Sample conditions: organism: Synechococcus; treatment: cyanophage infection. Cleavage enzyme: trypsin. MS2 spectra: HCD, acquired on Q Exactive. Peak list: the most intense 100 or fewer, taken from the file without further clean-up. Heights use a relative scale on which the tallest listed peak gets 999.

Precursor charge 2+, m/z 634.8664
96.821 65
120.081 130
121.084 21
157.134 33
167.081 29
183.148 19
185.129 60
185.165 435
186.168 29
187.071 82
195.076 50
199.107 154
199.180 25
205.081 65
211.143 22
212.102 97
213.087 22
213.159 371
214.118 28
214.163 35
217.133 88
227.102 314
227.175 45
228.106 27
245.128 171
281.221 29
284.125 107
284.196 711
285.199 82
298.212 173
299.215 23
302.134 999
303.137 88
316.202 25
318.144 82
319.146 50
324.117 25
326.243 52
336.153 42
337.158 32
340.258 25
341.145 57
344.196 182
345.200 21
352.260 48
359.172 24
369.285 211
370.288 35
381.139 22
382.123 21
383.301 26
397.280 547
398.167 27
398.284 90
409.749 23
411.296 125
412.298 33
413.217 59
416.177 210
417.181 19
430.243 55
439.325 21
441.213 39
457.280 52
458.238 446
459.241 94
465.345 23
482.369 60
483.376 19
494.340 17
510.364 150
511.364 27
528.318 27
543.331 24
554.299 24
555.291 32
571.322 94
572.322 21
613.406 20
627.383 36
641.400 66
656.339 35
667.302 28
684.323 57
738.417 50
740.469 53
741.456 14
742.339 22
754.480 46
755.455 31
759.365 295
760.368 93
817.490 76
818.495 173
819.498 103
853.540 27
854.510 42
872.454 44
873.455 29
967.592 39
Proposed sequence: IVALLPFVNPEG
Confidence: near certain, 99%
Modified residues: none
Molecular formula: C61H97N13O16
Monoisotopic mass: 1267.7176 Da
Error: +0.5 ppm
Intensity explained: 78%
Backbone bonds with an ion: 8 of 11
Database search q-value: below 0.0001
Precursor neutral mass: 1267.718 Da
Residues whose order the peaks leave open: I1-V2, P6-F7, E11-G12
Fragment annotation: immonium F (120.081), immonium F M+1 (121.084), int AL-CO (157.134), int LP-CO (183.148), int AL (185.129), a2 (185.165), a2 M+1 (186.168), y2-H2O (187.071), int PE-CO (199.107), int LL-CO (199.180), y2 (205.081), int LP (211.143), int NP (212.102), b2 (213.159), int VN (214.118), b2 M+1 (214.163), int PF-CO (217.133), int PE (227.102), int LL (227.175), int PE M+1 (228.106), int PF (245.128), y3-H2O (284.125), b3 (284.196), b3 M+1 (285.199), int ALL (298.212), int ALL M+1 (299.215), y3 (302.134), y3 M+1 (303.137), int NPE (341.145), int PFV (344.196), int PFV M+1 (345.200), a4 (369.285), a4 M+1 (370.288), b4 (397.280), y4-H2O (398.167), b4 M+1 (398.284), y4 (416.177), y4 M+1 (417.181), int LPFV (457.280), int PFVN (458.238), int PFVN M+1 (459.241), a5 (482.369), a5 M+1 (483.376), b5 (510.364), b5 M+1 (511.364), int PFVNP (555.291), y7-NH3 (742.339), b7 (754.480), y7 (759.365), y7 M+1 (760.368), y8 (872.454), y8 M+1 (873.455), b9 (967.592)